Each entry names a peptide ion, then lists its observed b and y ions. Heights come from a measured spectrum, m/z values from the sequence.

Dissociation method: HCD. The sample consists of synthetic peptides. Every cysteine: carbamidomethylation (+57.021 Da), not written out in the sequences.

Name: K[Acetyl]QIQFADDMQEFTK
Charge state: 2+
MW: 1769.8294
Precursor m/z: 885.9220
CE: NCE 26
m/z	Relative	Ion
147.113	4	y(1)+
248.160	9	y(2)+
299.171	100	b(2)+
395.229	15	y(3)+
412.255	43	b(3)+
524.271	7	y(4)+
540.314	19	b(4)+
652.330	9	y(5)+
680.298	1	y(11)++
687.382	10	b(5)+
758.420	5	b(6)+
783.371	14	y(6)+
873.446	2	b(7)+
898.398	13	y(7)+
988.473	2	b(8)+
1013.424	28	y(8)+
1084.462	56	y(9)+
1231.530	65	y(10)+
1359.589	48	y(11)+
1376.615	1	b(11)+
1472.673	66	y(12)+
1600.731	5	y(13)+

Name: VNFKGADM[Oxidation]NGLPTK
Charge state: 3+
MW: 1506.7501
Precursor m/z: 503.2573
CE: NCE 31
m/z	Relative	Ion
147.113	22	y(1)+
173.110	2	y(3)++
214.119	2	b(2)+
248.160	12	y(2)+
315.184	1	y(6)++
345.213	100	y(3)+
361.187	2	b(3)+
366.687	2	b(7)++
388.702	4	y(7)++
440.205	1	b(8)++
458.297	10	y(4)+
489.282	12	b(4)+
497.227	1	b(9)++
510.245	3	y(10)++
515.319	23	y(5)+
525.737	2	b(10)++
574.292	10	y(11)++
617.341	4	b(6)+
629.362	25	y(6)+
630.806	2	b(12)++
647.827	3	y(12)++
704.848	17	y(13)++
732.367	7	b(7)+
776.397	6	y(7)+
879.403	2	b(8)+
891.424	4	y(8)+
962.461	2	y(9)+
1019.483	15	y(10)+
1050.467	2	b(10)+

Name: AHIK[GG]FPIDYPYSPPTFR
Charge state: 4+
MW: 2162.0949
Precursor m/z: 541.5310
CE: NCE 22
m/z	Relative	Ion
209.103	5	b(2)+
260.648	3	y(4)++
309.174	100	y(5)++
322.187	4	y(2)+
352.690	9	y(6)++
356.200	4	b(5)++
404.727	2	b(6)++
423.235	3	y(3)+
432.896	1	b(10)+++
461.269	4	b(7)++
482.748	4	y(8)++
516.261	4	b(12)+++
518.782	3	b(8)++
520.288	57	y(4)+
564.325	2	b(4)+
600.314	22	b(9)++
617.341	48	y(5)+
648.840	30	b(10)++
704.373	16	y(6)+
711.394	6	b(5)+
726.862	3	y(12)++
730.372	28	b(11)++
773.888	40	b(12)++
867.436	1	y(7)+
921.531	2	b(7)+
964.489	1	y(8)+
1036.557	2	b(8)+
1199.621	9	b(9)+

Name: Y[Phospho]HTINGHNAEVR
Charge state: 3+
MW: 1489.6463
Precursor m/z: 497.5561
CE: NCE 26
m/z	Relative	Ion
175.119	8	y(1)+
274.187	54	y(2)+
363.188	23	y(6)++
381.096	49	b(2)+
391.699	12	y(7)++
403.230	11	y(3)+
448.720	18	y(8)++
452.179	57	b(7)++
474.267	40	y(4)+
482.144	9	b(3)+
505.262	15	y(9)++
509.201	54	b(8)++
544.719	23	b(9)++
555.786	62	y(10)++
588.310	100	y(5)+
595.228	11	b(4)+
609.240	49	b(10)++
658.775	5	b(11)++
709.271	6	b(5)+
725.369	4	y(6)+
766.292	32	b(6)+
782.390	3	y(7)+
896.433	5	y(8)+
903.351	3	b(7)+

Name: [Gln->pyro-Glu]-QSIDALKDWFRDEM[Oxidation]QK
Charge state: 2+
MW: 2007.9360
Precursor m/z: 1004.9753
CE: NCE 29
m/z	Relative	Ion
147.113	16	y(1)+
275.171	20	y(2)+
312.155	14	b(3)+
422.207	18	y(3)+
427.182	94	b(4)+
498.219	100	b(5)+
551.249	23	y(4)+
578.266	5	y(8)++
611.304	16	b(6)+
635.780	5	y(9)++
666.276	12	y(5)+
699.827	18	y(10)++
756.369	13	y(11)++
791.888	79	y(12)++
794.376	7	b(13)++
822.377	12	y(6)+
849.401	9	y(13)++
854.425	57	b(8)+
867.893	7	b(14)++
931.923	15	b(15)++
969.446	12	y(7)+
1040.505	18	b(9)+
1155.525	43	y(8)+
1270.552	36	y(9)+
1343.674	6	b(11)+
1398.647	17	y(10)+
1458.701	20	b(12)+
1587.744	11	b(13)+

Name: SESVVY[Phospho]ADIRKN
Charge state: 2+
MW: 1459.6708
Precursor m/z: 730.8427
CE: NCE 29
m/z	Relative	Ion
217.082	28	b(2)+
304.114	38	b(3)+
403.182	32	b(4)+
417.257	14	y(3)+
502.251	7	b(5)+
529.755	52	y(8)++
530.341	33	y(4)+
579.289	31	y(9)++
622.805	82	y(10)++
645.368	18	y(5)+
687.327	6	y(11)++
716.405	40	y(6)+
931.344	6	b(8)+
959.435	98	y(7)+
1058.503	100	y(8)+
1157.571	13	y(9)+
1200.530	7	b(10)+
1244.604	31	y(10)+

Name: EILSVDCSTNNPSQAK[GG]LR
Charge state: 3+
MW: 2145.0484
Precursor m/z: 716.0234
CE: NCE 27
m/z	Relative	Ion
175.119	31	y(1)+
243.134	97	b(2)+
288.203	34	y(2)+
356.218	17	b(3)+
443.250	8	b(4)+
457.264	30	y(7)++
514.286	5	y(8)++
530.341	22	y(3)+
571.307	2	y(9)++
601.378	42	y(4)+
621.831	3	y(10)++
657.345	9	b(6)+
665.347	7	y(11)++
729.437	23	y(5)+
745.362	5	y(12)++
802.876	7	y(13)++
816.469	21	y(6)+
852.410	3	y(14)++
913.521	100	y(7)+
1027.564	19	y(8)+
1141.607	10	y(9)+
1242.655	4	y(10)+
1329.687	3	y(11)+